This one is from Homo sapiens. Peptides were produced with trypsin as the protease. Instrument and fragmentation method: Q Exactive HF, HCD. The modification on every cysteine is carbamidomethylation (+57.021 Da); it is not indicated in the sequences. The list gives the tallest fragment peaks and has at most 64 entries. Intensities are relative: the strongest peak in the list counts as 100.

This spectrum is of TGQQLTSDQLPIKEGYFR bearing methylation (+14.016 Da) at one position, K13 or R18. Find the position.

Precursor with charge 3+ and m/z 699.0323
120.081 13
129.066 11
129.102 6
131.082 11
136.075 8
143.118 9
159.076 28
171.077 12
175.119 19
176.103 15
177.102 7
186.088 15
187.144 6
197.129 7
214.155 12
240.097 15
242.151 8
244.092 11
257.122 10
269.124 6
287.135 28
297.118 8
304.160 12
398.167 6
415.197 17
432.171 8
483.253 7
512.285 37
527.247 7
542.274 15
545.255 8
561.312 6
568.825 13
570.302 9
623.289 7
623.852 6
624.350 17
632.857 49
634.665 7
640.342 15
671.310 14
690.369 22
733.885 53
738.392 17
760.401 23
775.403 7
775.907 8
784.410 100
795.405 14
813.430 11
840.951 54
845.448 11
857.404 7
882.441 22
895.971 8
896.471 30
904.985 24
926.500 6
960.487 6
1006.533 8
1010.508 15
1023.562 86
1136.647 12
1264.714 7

Localized to K13: TGQQLTSDQLPIK[Methyl]EGYFR. A fit to y1 at 175.119, y4 at 542.274 and y5 at 671.310 is obtained with K13 and not with R18.

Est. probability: 90%
Marked peaks: {"Imm-F": 120.081, "a2": 131.082, "Imm-Y": 136.075, "b2": 159.076, "y1": 175.119, "int GQ": 186.088, "int QL-CO": 214.155, "int QL": 242.151, "int DQ": 244.092, "b3-H2O": 269.124, "b3": 287.135, "b4-NH3": 398.167, "b4": 415.197, "int TSDQ": 432.171, "y8^2+": 512.285, "y4": 542.274, "y9^2+": 568.825, "y10-H2O^2+": 623.852, "y10^2+": 632.857, "y5": 671.310, "y11^2+": 690.369, "y12^2+": 733.885, "y13-H2O^2+": 775.403, "y13-H2O^2+ iso1": 775.907, "y13^2+": 784.410, "y6": 813.430, "y14^2+": 840.951, "y15-H2O^2+": 895.971, "y15-NH3^2+": 896.471, "y15^2+": 904.985, "y8-NH3": 1006.533, "y8": 1023.562, "y9": 1136.647, "y10": 1264.714}